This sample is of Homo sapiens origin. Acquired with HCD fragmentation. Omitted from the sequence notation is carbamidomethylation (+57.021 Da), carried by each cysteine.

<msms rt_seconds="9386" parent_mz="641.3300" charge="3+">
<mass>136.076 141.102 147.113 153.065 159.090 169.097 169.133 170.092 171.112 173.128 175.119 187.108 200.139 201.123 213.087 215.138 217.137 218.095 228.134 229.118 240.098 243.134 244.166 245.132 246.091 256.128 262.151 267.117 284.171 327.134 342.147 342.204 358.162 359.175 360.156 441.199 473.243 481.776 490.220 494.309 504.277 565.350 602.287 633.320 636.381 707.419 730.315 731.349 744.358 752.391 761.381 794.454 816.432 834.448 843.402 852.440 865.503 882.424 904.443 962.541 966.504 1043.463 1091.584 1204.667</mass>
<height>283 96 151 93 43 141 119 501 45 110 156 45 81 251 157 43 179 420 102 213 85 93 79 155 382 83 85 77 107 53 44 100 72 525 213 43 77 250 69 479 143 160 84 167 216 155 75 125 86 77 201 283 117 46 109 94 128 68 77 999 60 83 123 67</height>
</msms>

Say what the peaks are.
y_1	147.11
y_2	284.17
y_4	494.31
y_5	565.35
y_6	636.38
y_7	707.42
y_8	794.45
y_10	962.54
y_10^2+	481.78
y_11	1091.58
y_12	1204.67
b_2	246.09
b_3	359.18
b_4	490.22
b_3-17	342.15
a_2	218.10
internal PA-28	141.10
internal PA	169.10
internal LD-28	201.12
internal LE-28	215.14
internal ML-28	217.14
internal LD	229.12
internal LE	243.13
internal ML	245.13
internal PAS	256.13
internal LDL	342.20
internal DLE	358.16
internal MLD	360.16
internal LMLD	473.24

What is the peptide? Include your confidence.
NMLMLDLEPASAAAPLHK [probable]

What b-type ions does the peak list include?
b2, b3 and b4.

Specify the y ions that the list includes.
y1, y2, y4, y5, y6, y7, y8, y10, y11 and y12.

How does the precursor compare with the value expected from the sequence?
The computed m/z is 641.3340; the error is therefore -6.2 ppm.

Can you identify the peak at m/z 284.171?
The peak at m/z 284.171 is the ion y_2, which here means the last 2 residues (HK), charge 1+.